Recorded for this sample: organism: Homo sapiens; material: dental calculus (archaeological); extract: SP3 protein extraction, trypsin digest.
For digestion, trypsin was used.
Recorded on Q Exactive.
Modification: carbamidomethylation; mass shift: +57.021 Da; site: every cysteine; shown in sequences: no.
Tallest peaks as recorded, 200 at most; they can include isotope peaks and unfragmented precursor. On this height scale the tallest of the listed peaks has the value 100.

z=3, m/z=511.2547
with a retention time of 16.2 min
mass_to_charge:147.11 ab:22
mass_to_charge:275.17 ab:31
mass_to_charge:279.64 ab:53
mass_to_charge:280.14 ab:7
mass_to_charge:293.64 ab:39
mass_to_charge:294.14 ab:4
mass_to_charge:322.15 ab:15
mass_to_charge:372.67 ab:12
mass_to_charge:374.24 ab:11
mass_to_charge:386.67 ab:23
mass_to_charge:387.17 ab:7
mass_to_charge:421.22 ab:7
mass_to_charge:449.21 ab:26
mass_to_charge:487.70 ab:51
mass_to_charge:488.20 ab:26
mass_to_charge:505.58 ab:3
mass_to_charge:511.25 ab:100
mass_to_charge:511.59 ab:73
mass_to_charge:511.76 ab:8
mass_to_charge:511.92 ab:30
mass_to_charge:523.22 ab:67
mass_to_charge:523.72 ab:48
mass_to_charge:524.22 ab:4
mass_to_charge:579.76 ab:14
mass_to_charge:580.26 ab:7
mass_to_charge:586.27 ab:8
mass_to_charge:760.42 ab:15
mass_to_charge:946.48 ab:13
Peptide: REYHGESDALVGAK (confidence 0.99)
Elemental formula: C65H102N20O23; Monoisotopic mass: 1530.7427 Da; Share of listed intensity explained: 89%; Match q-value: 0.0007; Measured neutral mass: 1530.742 Da; Order taken from the database: R1-Y3, S7-D8, G12-A13
Annotation:
- 147.11: y1
- 275.17: y3
- 293.64: b4^2+
- 294.14: b4^2+ iso1
- 322.15: b5^2+
- 374.24: y4
- 386.67: b6^2+
- 387.17: b6^2+ iso1
- 421.22: a3
- 449.21: b3
- 487.70: b8^2+
- 488.20: b8^2+ iso1
- 505.58: parent-NH3^3+
- 511.25: parent^3+
- 511.59: parent^3+ iso1
- 511.92: parent^3+ iso2
- 523.22: b9^2+
- 523.72: b9^2+ iso1
- 524.22: b9^2+ iso2
- 579.76: b10^2+
- 580.26: b10^2+ iso1
- 586.27: b4
- 760.42: y8
- 946.48: y10